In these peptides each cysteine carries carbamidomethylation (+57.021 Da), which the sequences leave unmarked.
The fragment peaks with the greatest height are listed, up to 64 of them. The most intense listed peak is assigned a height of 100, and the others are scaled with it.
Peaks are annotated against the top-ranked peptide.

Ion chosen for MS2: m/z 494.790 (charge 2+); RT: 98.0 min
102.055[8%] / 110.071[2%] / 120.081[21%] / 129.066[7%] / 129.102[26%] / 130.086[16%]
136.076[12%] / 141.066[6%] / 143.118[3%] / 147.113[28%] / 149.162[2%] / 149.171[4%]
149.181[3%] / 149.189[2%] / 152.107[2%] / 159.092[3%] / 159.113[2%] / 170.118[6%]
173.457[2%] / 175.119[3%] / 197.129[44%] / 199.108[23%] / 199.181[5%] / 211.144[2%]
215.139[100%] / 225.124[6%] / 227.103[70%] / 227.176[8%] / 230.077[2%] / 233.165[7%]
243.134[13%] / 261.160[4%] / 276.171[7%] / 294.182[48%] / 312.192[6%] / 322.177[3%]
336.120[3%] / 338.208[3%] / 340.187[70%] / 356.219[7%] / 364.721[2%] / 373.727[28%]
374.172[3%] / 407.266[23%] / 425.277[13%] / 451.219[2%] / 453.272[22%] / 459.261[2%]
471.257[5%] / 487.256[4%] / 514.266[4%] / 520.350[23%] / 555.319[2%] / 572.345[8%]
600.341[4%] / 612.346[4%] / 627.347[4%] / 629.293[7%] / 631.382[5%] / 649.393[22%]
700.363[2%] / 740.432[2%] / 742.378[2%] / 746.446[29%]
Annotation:
  102.055 a1
  120.081 F immonium
  129.102 y1-H2O
  130.086 y1-NH3
  147.113 y1
  199.108 internal-PE-CO
  199.181 internal-IL-CO
  211.144 internal-LP
  215.139 a2
  225.124 b2-H2O
  227.103 internal-PE
  227.176 internal-IL
  233.165 internal-LF-CO
  243.134 b2
  261.160 internal-LF
  276.171 y2-H2O
  294.182 y2
  312.192 a3
  322.177 b3-H2O
  338.208 internal-EIL-H2O
  340.187 b3
  356.219 internal-EIL
  364.721 y6-H2O^2+
  373.727 y6^2+
  407.266 y3
  451.219 b4-H2O
  453.272 internal-LPEI
  520.350 y4
  600.341 internal-PEILF
  631.382 y5-H2O
  649.393 y5
  746.446 y6
Proposed peptides:
#1 ELPEILFK [0.99]
Elemental formula: C48H77N9O13
Calculated monoisotopic mass: 987.5641 Da
Intensity explained: 79%
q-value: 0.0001
Observed mass: 987.565 Da

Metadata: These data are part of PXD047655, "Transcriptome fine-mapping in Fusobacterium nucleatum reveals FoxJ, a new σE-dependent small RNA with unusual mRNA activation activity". The biological material was derived from Fusobacterium nucleatum subsp. nucleatum ATCC 23726. Sample details: strain: ATCC 23726; material: cells; genome: NZ_CP028109.1. Proteolysis was carried out with trypsin. Instrument: Orbitrap Fusion; fragmentation: HCD.